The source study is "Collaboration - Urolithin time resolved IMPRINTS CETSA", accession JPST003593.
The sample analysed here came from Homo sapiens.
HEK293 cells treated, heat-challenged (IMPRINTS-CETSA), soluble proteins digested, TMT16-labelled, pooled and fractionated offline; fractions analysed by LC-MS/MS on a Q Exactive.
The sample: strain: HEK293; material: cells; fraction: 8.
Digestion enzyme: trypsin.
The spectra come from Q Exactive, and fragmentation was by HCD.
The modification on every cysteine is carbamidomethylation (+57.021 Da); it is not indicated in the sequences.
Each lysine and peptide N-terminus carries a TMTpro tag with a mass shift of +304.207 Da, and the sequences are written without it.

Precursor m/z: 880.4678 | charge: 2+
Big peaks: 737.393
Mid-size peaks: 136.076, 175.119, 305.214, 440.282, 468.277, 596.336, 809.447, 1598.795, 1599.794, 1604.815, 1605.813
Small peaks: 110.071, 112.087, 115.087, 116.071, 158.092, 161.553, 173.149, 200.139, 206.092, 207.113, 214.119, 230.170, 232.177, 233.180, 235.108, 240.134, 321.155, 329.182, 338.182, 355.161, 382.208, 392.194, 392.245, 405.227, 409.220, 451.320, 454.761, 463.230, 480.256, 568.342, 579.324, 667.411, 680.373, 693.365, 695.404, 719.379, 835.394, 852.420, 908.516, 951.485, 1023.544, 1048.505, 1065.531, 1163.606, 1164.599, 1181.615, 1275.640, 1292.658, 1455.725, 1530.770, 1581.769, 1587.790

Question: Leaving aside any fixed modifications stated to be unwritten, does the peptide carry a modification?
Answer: No.

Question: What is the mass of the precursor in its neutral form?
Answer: 1758.921 Da, the result of (m/z minus 1.00728) times 2.

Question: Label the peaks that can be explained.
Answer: 175.12 (y1 +R), 338.18 (y2 +Y), 409.22 (y3 +A), 480.26 (y4 +A), 579.32 (y5 +V), 680.37 (y6 +T), 737.39 (y7 +G), 852.42 (y8 +D), 951.49 (y9 +V), 1065.53 (y10 +N), 1164.60 (y11 +V), 1292.66 (y12 +Q), 468.28 (b1 +Y), 596.34 (b2 +Q), 695.40 (b3 +V), 809.45 (b4 +N), 908.52 (b5 +V), 1023.54 (b6 +D), 1181.62 (b8 +GT), 158.09 (y1-NH3), 321.16 (y2-NH3), 392.19 (y3-NH3), 463.23 (y4-NH3), 719.38 (y7-H2O), 835.39 (y8-NH3), 1048.51 (y10-NH3), 1275.64 (y12-NH3), 1163.61 (b8-H2O), 440.28 (a1), 568.34 (a2), 667.41 (a3), 207.11 (AY-CO internal), 214.12 (VN internal), 235.11 (AY internal), 329.18 (GTVA internal), 112.09 (imm. R-NH3), 136.08 (imm. Y), 305.21 (intact tag)

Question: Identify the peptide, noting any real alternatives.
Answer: YQVNVDGTVAAYR, 99%

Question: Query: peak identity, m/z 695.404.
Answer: Peak at m/z 695.404, assigned b3: the first 3 residues (YQV), charge 1+.

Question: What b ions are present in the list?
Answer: b1, b2, b3, b4, b5, b6 and b8.